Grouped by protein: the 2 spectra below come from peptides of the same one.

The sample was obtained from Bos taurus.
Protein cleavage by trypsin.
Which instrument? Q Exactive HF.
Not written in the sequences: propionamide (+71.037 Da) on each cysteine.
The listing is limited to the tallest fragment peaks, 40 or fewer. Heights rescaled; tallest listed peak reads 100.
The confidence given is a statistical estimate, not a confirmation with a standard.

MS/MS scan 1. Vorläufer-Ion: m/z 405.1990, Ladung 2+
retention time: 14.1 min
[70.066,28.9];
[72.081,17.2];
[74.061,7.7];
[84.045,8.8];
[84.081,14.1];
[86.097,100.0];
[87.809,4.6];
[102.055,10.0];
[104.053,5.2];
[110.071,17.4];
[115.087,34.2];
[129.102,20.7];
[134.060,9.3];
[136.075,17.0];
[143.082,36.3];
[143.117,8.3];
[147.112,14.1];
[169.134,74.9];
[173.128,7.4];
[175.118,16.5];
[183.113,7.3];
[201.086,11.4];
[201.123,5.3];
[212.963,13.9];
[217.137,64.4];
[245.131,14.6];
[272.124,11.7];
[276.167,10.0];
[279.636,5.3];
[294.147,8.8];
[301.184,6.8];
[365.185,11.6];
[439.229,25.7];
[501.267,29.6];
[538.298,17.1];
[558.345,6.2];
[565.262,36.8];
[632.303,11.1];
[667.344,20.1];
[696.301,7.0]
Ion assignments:
86.097: L/I immonium
217.137: a2
565.262: y5
501.267: y5-CH4SO
129.102: y1-H2O
245.131: b2
147.112: y1
84.081: K-NH3 immonium
272.124: internal AEA
365.185: y3
632.303: y6-CH4SO
102.055: E immonium
84.045: E-H2O immonium
294.147: y2
696.301: y6
301.184: y3-CH4SO
104.053: M immonium
Possible identities:
1. LMAEAM(ox)K (prob. 0.98)

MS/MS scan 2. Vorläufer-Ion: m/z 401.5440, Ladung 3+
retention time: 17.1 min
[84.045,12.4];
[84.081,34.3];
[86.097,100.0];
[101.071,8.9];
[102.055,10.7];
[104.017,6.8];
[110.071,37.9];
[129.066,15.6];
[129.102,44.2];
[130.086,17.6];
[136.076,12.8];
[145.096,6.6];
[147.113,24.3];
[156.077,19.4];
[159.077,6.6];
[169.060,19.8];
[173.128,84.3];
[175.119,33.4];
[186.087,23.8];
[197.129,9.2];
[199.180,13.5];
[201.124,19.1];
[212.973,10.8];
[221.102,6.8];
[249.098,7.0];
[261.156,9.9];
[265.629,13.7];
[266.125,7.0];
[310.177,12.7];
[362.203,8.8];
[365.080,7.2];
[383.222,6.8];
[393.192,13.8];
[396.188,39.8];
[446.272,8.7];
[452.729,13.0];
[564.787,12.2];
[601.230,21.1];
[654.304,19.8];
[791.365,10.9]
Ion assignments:
86.097: L/I immonium
129.102: y1-H2O
396.188: y6²⁺
110.071: H immonium
84.081: K-NH3 immonium
147.113: y1
186.087: b2
169.060: b2-NH3
654.304: y5
130.086: y1-NH3
452.729: y7²⁺
136.076: Y immonium
310.177: y2
84.045: E-H2O immonium
564.787: y9-NH3²⁺
791.365: y6
102.055: E immonium
101.071: Q immonium
Possible identities:
1. GQILHSQEYK (prob. 0.99)

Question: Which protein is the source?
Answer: Flavin-containing monooxygenase (FMO4, G5E5J8).

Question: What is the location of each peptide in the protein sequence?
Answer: GQILHSQEYK (168-177), LMAEAMK (407-413).

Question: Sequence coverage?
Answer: Coverage by residue: 17 of 553 (3%).